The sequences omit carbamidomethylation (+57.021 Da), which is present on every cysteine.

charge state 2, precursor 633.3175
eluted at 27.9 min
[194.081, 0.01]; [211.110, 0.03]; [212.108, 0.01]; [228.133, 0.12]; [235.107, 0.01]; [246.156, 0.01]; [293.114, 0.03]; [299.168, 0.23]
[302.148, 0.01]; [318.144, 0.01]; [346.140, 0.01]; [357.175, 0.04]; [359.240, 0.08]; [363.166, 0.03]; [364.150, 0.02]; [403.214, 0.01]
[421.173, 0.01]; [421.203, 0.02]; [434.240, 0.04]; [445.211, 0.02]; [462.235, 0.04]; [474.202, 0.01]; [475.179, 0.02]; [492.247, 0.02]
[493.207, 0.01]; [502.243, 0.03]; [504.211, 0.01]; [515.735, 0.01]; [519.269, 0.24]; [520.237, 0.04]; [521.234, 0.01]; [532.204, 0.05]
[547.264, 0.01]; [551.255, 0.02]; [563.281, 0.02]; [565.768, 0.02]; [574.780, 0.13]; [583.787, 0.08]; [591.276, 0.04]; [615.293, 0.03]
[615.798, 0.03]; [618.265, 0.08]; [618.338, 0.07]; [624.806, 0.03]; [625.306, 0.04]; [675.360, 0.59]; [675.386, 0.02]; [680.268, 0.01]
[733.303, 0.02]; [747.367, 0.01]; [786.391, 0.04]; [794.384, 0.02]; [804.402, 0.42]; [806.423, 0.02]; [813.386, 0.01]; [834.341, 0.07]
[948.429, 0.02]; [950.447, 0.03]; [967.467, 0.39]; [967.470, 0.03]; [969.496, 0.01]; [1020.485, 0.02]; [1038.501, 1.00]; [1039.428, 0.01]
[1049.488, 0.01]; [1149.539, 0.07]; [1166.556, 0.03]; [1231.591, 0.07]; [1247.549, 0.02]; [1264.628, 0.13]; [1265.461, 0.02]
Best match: VQAYEGVCIAR (confidence 0.99)
Modifications: only the fixed ones | Formula: C54H88N16O17S | Calculated monoisotopic mass: 1264.6234 Da | Intensity explained: 80% | Backbone bonds with an ion: 9 of 10 | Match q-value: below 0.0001 | Protein's organism: Caulobacter vibrioides
Explained peaks:
mz,ion
211.110,b(2)-NH3
228.133,b(2)
235.107,internal AY
246.156,y(2)
293.114,internal YE
299.168,b(3)
346.140,internal AYE-H2O
359.240,y(3)
363.166,internal QAY
364.150,internal AYE
421.173,internal AYEG
434.240,a(4)
445.211,b(4)-NH3
462.235,b(4)
502.243,y(4)-NH3
519.269,y(4)
563.281,a(5)
574.780,y(10)-H2O^2
583.787,y(10)^2
591.276,b(5)
618.338,y(5)
624.806,prec-NH3^2
625.306,prec-NH3^2 iso1
675.360,y(6)
747.367,b(7)
786.391,y(7)-H2O
804.402,y(7)
950.447,y(8)-NH3
967.467,y(8)
1020.485,b(9)
1038.501,y(9)
1149.539,y(10)-NH3
1166.556,y(10)

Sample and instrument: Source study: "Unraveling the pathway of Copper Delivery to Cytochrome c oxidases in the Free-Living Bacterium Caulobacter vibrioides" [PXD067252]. The origin of the sample is Caulobacter vibrioides NA1000. Sample conditions: strain: NA1000; material: whole cells. The peptides come from proteins digested with trypsin. The instrument was timsTOF Pro.